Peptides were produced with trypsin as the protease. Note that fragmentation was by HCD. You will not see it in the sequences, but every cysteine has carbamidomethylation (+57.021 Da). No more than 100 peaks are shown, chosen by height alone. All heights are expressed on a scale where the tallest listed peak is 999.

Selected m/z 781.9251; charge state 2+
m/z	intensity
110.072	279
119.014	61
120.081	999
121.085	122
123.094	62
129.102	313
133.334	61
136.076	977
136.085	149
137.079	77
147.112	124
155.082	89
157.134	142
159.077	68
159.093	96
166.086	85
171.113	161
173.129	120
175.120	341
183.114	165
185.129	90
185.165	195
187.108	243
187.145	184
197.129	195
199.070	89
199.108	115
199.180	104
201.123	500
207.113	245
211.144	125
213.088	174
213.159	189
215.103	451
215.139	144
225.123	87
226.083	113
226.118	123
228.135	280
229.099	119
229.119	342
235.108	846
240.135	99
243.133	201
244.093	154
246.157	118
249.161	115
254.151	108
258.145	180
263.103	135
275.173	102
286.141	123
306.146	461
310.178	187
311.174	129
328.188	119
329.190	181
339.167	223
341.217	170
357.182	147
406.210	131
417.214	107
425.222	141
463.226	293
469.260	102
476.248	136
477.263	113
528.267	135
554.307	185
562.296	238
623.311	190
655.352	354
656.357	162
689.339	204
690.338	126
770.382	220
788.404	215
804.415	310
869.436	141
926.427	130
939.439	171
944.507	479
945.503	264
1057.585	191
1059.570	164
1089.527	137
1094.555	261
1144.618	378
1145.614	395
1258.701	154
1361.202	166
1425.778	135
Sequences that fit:
1) YAALSLGVVYGFFR (very strong, 99%)
PTMs: none
Chemical formula: C77H111N17O18
Theoretical neutral mass: 1561.8293 Da
Bonds covered: 9 of 13
What each peak is: 120.08 = F immonium | 121.09 = F immonium isotope | 136.08 = Y immonium | 137.08 = Y immonium isotope | 175.12 = y1 | 207.11 = a2 | 235.11 = b2 | 240.14 = internal-SLG-H2O | 258.15 = internal-SLG | 306.15 = b3 | 469.26 = y3 | 689.34 = y5 | 690.34 = y5 isotope | 788.40 = y6 | 944.51 = y8 | 945.50 = y8 isotope | 1057.59 = y9 | 1144.62 = y10 | 1145.61 = y10 isotope